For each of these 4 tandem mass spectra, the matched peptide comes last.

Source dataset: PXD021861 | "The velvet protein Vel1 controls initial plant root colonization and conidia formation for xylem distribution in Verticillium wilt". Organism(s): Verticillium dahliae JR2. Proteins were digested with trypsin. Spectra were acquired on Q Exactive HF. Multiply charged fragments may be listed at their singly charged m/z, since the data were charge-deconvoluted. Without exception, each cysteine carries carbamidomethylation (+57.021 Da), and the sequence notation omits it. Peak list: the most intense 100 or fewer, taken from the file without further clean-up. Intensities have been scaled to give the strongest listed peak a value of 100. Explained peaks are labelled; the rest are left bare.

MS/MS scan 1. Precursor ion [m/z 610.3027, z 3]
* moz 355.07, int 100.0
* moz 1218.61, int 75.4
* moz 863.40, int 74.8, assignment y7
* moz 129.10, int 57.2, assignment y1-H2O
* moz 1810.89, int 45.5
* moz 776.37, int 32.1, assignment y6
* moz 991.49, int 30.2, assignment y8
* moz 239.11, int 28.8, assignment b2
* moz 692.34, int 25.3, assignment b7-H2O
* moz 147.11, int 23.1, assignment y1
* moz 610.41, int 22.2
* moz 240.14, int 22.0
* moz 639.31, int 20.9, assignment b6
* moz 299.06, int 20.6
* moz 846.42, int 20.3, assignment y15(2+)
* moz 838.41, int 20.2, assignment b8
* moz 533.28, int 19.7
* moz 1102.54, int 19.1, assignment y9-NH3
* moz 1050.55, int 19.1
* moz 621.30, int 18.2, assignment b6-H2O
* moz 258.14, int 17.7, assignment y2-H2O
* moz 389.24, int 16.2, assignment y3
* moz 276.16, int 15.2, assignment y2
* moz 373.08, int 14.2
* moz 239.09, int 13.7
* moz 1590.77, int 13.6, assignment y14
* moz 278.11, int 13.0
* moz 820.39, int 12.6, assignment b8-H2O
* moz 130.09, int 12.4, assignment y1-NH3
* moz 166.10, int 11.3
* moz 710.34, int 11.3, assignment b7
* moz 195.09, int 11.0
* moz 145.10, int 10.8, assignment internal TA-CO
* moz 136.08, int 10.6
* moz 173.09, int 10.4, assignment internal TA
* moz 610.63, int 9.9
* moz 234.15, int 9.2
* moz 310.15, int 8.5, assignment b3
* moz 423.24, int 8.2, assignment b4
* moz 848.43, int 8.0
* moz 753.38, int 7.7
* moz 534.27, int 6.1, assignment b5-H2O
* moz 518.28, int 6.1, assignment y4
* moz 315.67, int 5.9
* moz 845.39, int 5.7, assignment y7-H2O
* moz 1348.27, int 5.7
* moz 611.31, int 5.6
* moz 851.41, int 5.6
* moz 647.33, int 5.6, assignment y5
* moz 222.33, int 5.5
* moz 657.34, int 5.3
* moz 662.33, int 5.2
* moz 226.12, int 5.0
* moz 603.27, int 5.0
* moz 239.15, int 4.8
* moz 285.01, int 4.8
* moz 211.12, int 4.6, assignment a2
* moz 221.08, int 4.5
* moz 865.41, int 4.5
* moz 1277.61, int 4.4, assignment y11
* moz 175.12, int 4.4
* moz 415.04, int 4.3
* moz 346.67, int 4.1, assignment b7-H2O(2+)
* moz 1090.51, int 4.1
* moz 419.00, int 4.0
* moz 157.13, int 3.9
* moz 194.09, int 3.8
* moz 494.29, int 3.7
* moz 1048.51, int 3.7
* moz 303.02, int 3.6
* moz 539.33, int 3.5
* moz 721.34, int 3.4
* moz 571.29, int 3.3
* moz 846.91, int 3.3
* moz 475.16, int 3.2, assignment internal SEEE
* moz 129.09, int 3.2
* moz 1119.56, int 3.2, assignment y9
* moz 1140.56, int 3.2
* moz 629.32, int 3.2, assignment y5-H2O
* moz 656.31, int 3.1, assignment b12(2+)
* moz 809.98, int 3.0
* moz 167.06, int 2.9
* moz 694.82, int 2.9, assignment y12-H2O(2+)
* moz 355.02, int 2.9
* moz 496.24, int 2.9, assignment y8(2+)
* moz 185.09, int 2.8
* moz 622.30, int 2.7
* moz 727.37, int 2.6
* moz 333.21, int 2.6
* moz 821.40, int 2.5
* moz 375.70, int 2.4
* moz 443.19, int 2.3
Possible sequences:
* HTALESAQKSEEELEK 0.99
Molecular formula: C76H125N21O31
Mass error: +0.7 ppm
Matched intensity: 49%
Source protein: Glutathione S-transferase GstA (BJF96_g10064, A0A2J8D5A3)

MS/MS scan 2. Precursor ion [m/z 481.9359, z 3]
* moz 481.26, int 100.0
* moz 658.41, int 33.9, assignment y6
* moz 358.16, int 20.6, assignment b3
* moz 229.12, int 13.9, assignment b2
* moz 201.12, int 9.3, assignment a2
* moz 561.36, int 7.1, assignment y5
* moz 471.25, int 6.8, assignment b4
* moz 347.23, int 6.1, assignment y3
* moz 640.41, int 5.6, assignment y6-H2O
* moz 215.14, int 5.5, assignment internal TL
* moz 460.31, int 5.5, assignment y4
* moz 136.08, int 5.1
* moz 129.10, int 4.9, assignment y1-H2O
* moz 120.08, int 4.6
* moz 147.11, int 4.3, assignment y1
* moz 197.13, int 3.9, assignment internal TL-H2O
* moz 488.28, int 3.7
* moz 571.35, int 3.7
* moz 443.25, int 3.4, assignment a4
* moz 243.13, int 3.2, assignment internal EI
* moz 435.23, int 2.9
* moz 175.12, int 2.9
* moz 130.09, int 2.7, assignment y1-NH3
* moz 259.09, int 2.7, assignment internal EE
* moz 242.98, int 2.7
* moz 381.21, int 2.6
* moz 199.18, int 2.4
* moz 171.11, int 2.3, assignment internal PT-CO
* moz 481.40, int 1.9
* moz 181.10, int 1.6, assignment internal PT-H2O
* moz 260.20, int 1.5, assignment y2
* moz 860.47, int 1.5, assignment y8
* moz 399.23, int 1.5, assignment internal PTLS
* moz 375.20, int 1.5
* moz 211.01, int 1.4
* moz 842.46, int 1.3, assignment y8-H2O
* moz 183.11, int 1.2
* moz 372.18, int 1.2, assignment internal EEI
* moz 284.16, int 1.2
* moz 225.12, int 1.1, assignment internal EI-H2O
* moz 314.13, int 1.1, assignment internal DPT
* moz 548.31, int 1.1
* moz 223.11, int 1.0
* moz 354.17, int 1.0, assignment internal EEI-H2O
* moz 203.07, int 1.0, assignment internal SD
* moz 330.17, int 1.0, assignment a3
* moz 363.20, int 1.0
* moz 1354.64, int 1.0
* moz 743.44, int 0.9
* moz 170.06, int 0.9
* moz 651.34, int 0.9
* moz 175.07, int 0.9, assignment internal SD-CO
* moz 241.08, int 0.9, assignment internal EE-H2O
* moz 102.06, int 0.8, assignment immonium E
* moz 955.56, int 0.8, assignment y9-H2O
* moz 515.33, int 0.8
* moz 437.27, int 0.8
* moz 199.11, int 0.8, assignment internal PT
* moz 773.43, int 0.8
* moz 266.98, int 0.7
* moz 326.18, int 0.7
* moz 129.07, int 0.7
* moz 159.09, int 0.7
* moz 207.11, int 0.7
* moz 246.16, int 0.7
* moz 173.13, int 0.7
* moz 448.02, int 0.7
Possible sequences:
* VEEIISDPTLSLK 0.99
Molecular formula: C64H110N14O23
Mass error: -0.7 ppm
Matched intensity: 51%

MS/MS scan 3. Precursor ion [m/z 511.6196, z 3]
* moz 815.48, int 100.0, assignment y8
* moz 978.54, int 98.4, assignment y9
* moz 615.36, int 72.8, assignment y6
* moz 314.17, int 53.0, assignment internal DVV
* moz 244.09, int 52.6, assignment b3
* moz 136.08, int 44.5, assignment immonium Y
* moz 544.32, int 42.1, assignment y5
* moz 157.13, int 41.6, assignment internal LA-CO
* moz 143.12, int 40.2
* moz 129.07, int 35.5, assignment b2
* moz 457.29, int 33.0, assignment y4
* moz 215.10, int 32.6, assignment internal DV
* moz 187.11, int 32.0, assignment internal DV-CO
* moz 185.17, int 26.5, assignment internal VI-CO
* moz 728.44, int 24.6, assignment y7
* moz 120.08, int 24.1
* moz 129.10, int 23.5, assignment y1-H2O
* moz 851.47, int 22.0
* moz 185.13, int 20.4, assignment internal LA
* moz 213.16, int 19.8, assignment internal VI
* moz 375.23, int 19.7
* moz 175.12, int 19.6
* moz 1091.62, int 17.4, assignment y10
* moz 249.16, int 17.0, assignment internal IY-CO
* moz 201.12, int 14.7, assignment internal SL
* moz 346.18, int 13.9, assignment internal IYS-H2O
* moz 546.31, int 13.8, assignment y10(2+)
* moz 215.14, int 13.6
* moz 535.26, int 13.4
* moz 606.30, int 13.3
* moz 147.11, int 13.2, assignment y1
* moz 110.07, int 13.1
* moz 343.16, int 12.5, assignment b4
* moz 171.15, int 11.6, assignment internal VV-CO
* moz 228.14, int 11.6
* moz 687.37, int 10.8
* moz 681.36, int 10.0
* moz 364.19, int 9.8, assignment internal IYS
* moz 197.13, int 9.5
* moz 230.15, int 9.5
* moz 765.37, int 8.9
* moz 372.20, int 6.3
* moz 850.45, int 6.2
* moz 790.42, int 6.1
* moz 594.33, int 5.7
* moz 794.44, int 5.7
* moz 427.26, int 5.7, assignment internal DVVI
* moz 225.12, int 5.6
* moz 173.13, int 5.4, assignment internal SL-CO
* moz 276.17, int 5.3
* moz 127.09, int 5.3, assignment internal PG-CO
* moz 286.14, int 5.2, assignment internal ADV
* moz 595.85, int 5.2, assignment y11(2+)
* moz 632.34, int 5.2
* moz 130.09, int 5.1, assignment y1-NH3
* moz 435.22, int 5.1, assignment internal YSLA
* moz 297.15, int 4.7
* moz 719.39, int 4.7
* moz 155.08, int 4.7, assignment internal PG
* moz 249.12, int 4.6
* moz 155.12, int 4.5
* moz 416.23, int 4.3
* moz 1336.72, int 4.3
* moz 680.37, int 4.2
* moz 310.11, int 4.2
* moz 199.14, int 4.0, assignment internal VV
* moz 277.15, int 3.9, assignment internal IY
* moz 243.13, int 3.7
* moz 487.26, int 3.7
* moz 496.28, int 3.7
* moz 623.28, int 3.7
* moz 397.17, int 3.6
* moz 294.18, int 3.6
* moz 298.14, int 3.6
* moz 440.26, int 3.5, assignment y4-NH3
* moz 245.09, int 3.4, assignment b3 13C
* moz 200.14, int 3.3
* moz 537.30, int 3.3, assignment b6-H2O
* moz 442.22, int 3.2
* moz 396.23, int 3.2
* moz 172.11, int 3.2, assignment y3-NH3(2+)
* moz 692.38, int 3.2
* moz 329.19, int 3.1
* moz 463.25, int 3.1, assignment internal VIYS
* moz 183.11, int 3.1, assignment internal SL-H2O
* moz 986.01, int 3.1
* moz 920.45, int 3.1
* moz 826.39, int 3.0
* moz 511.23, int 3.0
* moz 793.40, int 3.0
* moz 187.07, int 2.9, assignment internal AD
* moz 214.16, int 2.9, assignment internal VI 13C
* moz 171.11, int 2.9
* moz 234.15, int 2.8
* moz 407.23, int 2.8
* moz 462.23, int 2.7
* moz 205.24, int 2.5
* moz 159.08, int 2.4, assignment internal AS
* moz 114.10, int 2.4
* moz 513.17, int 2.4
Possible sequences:
* GADVVIYSLASPGRK 0.99
Molecular formula: C68H113N19O21
Mass error: +0.7 ppm
Matched intensity: 71%

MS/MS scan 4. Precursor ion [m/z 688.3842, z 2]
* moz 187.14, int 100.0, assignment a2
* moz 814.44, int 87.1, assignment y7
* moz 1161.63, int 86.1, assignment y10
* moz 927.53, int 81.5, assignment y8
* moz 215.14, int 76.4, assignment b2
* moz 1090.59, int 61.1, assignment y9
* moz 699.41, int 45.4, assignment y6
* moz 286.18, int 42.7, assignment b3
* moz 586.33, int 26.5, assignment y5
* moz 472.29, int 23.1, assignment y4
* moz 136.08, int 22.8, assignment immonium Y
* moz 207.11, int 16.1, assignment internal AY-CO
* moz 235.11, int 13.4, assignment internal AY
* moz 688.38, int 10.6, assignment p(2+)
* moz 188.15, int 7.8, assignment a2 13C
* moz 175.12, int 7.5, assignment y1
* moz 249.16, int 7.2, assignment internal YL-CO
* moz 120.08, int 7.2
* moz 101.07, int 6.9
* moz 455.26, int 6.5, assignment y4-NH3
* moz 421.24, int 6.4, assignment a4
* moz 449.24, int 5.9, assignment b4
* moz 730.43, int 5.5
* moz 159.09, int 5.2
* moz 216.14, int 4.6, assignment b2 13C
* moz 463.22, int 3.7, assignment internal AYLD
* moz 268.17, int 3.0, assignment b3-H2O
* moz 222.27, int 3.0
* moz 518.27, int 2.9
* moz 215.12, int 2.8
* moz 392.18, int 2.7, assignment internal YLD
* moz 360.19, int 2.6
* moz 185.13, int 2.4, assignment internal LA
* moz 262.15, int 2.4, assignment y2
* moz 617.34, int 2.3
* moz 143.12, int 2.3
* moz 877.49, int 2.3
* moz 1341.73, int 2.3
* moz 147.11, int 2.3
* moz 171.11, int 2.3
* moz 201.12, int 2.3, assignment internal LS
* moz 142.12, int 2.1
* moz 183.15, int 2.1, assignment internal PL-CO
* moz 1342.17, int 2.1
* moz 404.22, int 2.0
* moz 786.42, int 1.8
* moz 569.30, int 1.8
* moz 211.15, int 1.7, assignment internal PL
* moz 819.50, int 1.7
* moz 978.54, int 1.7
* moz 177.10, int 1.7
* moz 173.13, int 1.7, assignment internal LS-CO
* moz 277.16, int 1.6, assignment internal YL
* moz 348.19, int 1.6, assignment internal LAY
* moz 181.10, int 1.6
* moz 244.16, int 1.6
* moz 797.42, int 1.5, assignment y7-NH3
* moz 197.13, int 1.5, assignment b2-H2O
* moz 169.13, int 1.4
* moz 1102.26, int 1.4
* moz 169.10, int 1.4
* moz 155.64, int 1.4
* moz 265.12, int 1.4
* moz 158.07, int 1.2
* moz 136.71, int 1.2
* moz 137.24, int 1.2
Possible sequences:
* TLAYLDINPLSR 0.99
Molecular formula: C62H102N16O19
Mass error: +2.3 ppm
Matched intensity: 91%
Source protein: Adenosine 5'-monophosphoramidase HNT1 (BJF96_g9035, A0A2J8F976)